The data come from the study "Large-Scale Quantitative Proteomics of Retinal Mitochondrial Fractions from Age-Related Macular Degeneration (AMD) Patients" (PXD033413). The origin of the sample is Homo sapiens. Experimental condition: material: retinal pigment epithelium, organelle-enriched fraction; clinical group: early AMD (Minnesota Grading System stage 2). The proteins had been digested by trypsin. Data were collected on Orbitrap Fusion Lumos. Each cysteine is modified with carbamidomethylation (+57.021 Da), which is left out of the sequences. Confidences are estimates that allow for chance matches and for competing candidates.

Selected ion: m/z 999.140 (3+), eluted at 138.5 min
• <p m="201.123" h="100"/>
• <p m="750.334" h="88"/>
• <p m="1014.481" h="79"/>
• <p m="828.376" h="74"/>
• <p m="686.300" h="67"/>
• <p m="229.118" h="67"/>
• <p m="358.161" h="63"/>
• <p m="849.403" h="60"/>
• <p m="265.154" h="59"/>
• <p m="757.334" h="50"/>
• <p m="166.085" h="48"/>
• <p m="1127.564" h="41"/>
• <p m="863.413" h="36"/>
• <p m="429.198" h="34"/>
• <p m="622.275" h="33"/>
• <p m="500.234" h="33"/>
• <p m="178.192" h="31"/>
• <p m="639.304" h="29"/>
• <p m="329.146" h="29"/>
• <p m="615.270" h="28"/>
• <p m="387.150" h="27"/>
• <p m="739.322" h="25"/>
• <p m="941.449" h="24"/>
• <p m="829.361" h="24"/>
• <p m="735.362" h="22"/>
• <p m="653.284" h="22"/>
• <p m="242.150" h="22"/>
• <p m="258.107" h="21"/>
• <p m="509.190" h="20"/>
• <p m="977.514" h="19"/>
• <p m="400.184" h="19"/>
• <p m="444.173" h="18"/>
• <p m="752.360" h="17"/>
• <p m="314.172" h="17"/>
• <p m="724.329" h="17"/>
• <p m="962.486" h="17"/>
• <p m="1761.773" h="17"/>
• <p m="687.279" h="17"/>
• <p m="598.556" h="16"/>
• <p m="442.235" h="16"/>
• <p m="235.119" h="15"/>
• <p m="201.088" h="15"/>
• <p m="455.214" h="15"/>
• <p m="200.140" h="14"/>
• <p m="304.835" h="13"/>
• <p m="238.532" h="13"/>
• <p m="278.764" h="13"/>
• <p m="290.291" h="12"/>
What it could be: {"DLEAADAAALQAGNGEEEILPHCNLQVF": "90%"}
Chemical formula: C128H199N35O46S
Monoisotopic mass: 2994.4029 Da
Cleavages seen: 13 of 27
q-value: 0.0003
From protein: Retinol dehydrogenase 10 (RDH10, Q8IZV5)
Location: 86-113
Neutral mass: 2994.398 Da
Residues the ladder does not order: D1-L2, Q11-I19, P21-Q26
Labelled peaks:
| m/z | ion |
|---|---|
| 166.09 | y1 |
| 265.15 | y2 |
| 1014.48 | y8 |
| 1127.56 | y9 |
| 229.12 | b2 |
| 358.16 | b3 |
| 429.20 | b4 |
| 500.23 | b5 |
| 615.27 | b6 |
| 686.30 | b7 |
| 757.33 | b8 |
| 828.38 | b9 |
| 941.45 | b10 |
| 739.32 | b8-18 |
| 201.12 | a2 |
| 201.09 | int EA |
| 235.12 | int PH |
| 242.15 | int LQ |
| 258.11 | int AAD |
| 314.17 | int LEA |
| 329.15 | int AADA |
| 387.15 | int EAAD |
| 509.19 | int PHCN |
| 622.28 | int PHCNL |
| 750.33 | int PHCNLQ |